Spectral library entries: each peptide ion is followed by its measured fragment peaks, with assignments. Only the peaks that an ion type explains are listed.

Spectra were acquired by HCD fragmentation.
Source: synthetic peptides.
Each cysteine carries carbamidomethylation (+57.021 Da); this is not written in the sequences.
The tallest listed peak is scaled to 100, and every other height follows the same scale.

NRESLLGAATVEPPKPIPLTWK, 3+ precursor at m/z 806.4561
1241.642 | 100 "b12"; 588.859 | 70 "y10++"; 1176.715 | 70 "y10"; 644.375 | 65 "y5";
129.102 | 44 "y1-H2O"; 854.514 | 41 "y7"; 1013.531 | 33 "b10"; 498.265 | 32 "b10-H2O++";
995.527 | 30 "b10-H2O"; 912.490 | 30 "b9"; 1079.669 | 30 "y9"; 1213.649 | 28 "a12";
159.091 | 28 "imm W"; 147.113 | 27 "y1"; 841.453 | 26 "b8"; 226.154 | 23 "internal PK";
770.413 | 21 "b7"; 323.207 | 21 "internal PPK"; 533.346 | 20 "internal PPKPI"; 333.192 | 19 "y2";
507.271 | 19 "b10++"; 421.229 | 18 "b8++"; 211.144 | 17 "internal PI"; 713.392 | 17 "b6";
434.240 | 15 "y3"; 996.504 | 13 "b10-NH3"; 600.313 | 12 "b5"; 183.149 | 11 "internal PI-CO";
201.123 | 11 "internal SL"; 294.184 | 10 "internal PLT-H2O"; 130.086 | 10 "y1-NH3"; 456.748 | 10 "b9++";
312.193 | 10 "internal PLT"; 1034.073 | 10 "b20-H2O++"; 227.104 | 9 "internal EP"
Certainty: 99%

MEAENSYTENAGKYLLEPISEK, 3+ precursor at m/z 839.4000
1128.562 | 100 "y20++"; 1028.516 | 91 "y18++"; 261.090 | 79 "b2"; 573.325 | 74 "y5";
233.094 | 66 "a2"; 971.489 | 49 "y17++"; 846.449 | 42 "y15++"; 927.970 | 39 "y16++";
1093.043 | 39 "y19++"; 129.102 | 38 "y1-H2O"; 1091.590 | 29 "y9"; 1193.071 | 26 "y21++";
332.127 | 25 "b3"; 702.367 | 24 "y6"; 815.445 | 23 "y7"; 363.187 | 20 "y3";
104.053 | 19 "imm M"; 833.730 | 18 "precursor-NH3+++"; 795.922 | 18 "y14++"; 147.113 | 16 "y1";
1119.545 | 15 "y20-H2O++"; 1020.016 | 14 "y18-NH3++"; 136.076 | 14 "imm Y"; 201.087 | 13 "internal EA";
1019.501 | 13 "y18-H2O++"; 1276.717 | 11 "y11"; 173.092 | 11 "y3-H2O++"; 276.159 | 11 "y2"
Certainty: 99%

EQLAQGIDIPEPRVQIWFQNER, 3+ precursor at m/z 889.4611
1049.047 | 100 "y17++"; 906.481 | 74 "y14++"; 849.939 | 74 "y13++"; 1148.600 | 55 "y19++";
963.995 | 51 "y15++"; 1113.079 | 46 "y18++"; 736.891 | 40 "y11++"; 353.182 | 35 "b3-H2O";
1205.142 | 29 "y20++"; 258.108 | 27 "b2"; 1104.567 | 26 "y18-NH3++"; 240.098 | 20 "b2-H2O";
1020.535 | 19 "y16++"; 424.218 | 15 "b4-H2O"; 371.191 | 13 "b3"; 609.298 | 10 "b6-H2O";
442.229 | 6 "b4"; 313.187 | 5 "internal QLA"; 175.119 | 5 "y1"; 552.279 | 4 "b5-H2O";
241.079 | 3 "b2-NH3"; 570.284 | 3 "b5"; 441.248 | 3 "internal QLAQ"; 841.431 | 3 "y13-NH3++";
414.198 | 2 "internal QGID"; 897.972 | 2 "y14-NH3++"; 879.409 | 2 "y6"; 955.482 | 2 "y15-NH3++";
740.390 | 2 "b7"; 200.103 | 2 "internal AQ"; 1140.091 | 2 "y19-NH3++"; 722.388 | 2 "b7-H2O";
627.310 | 2 "b6"; 370.209 | 2 "internal LAQG"; 1040.045 | 2 "y17-H2O++"; 185.128 | 2 "internal LA";
801.417 | 2 "y12++"; 1681.851 | 2 "y13-NH3"; 728.382 | 2 "y11-NH3++"; 883.780 | 1 "precursor-NH3+++";
883.461 | 1 "precursor-H2O+++"; 837.415 | 1 "b8-H2O"
Certainty: 99%

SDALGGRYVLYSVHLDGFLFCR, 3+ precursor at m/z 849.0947
110.071 | 100 "imm H"; 120.080 | 80 "imm F"; 799.394 | 76 "y6"; 136.075 | 54 "imm Y";
1353.717 | 54 "a13"; 1027.511 | 53 "y8"; 914.419 | 42 "y7"; 1032.552 | 36 "b10";
175.119 | 35 "y1"; 919.470 | 27 "b9"; 274.104 | 24 "b3"; 1381.704 | 21 "b13";
133.043 | 21 "imm C(cam)"; 1165.548 | 21 "y9 M+1"; 1282.621 | 20 "b12"; 335.143 | 18 "y2";
1164.539 | 17 "y9"; 261.162 | 17 "internal FL"; 203.065 | 16 "b2"; 228.133 | 8 "internal LGG"
Certainty: 99%

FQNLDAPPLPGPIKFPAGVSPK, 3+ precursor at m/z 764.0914
120.081 | 100 "imm F"; 276.134 | 49 "b2"; 244.165 | 41 "y2"; 801.475 | 36 "y16++";
655.378 | 33 "y7"; 1294.752 | 30 "y13"; 308.197 | 28 "internal PPL"; 331.197 | 26 "y3";
647.879 | 24 "y13++"; 802.454 | 22 "y8"; 259.108 | 21 "b2-NH3"; 390.176 | 17 "b3";
200.139 | 13 "internal NL-CO"; 228.134 | 13 "internal NL"; 129.102 | 12 "y1-H2O"; 493.313 | 11 "internal PGPIK";
183.149 | 11 "internal PL-CO"; 365.219 | 10 "internal PLPG"; 930.542 | 10 "y9"; 147.113 | 10 "y1";
226.155 | 9 "y2-H2O"; 343.161 | 9 "internal NLD"; 243.109 | 8 "internal QN"; 169.097 | 8 "internal AP";
640.382 | 7 "internal PGPIKF"; 195.113 | 7 "internal PP"; 266.150 | 7 "internal APP"; 373.148 | 7 "b3-NH3";
211.144 | 7 "internal PL"; 1504.890 | 6 "y15"; 284.124 | 6 "internal DAP"; 155.082 | 5 "internal PG";
381.177 | 5 "internal DAPP"; 141.102 | 5 "internal AP-CO"; 487.288 | 5 "y5"; 325.186 | 5 "internal PAGV";
1197.695 | 5 "y12"; 412.217 | 5 "internal PAGVS"; 462.271 | 5 "internal PPLPG"; 752.946 | 5 "y15++";
599.354 | 4 "y12++"; 1140.682 | 4 "y11"; 130.087 | 4 "y1-NH3"; 570.844 | 4 "y11++";
339.238 | 4 "internal PIK"
Certainty: 99%

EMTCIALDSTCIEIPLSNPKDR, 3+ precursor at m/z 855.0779
926.504 | 100 "y8"; 175.119 | 29 "y1"; 1168.636 | 19 "y10"; 246.127 | 16 "internal CI-CO";
1039.591 | 16 "y9"; 515.292 | 15 "y4"; 233.095 | 14 "a2"; 133.043 | 14 "imm C(cam)";
183.149 | 14 "internal IP-CO"; 262.086 | 12 "internal TC"; 716.370 | 11 "y6"; 274.122 | 10 "internal CI";
375.169 | 9 "internal TCI"; 344.128 | 9 "b3-H2O"; 909.478 | 8 "y8-NH3"; 1281.722 | 8 "y11";
629.335 | 8 "y5"; 211.143 | 7 "internal IP"; 261.091 | 6 "b2"; 829.449 | 6 "y7";
243.080 | 6 "b2-H2O"; 201.123 | 6 "internal LS"; 1441.746 | 5 "y12"; 463.759 | 5 "y8++";
226.155 | 5 "internal PK"; 243.134 | 5 "internal IE"; 1150.629 | 5 "y10-H2O"; 819.364 | 5 "b7";
617.246 | 4 "b5-H2O"; 345.160 | 4 "internal CIA"; 102.055 | 4 "a1"; 215.138 | 4 "internal IE-CO";
699.340 | 4 "y6-NH3"
Certainty: 99%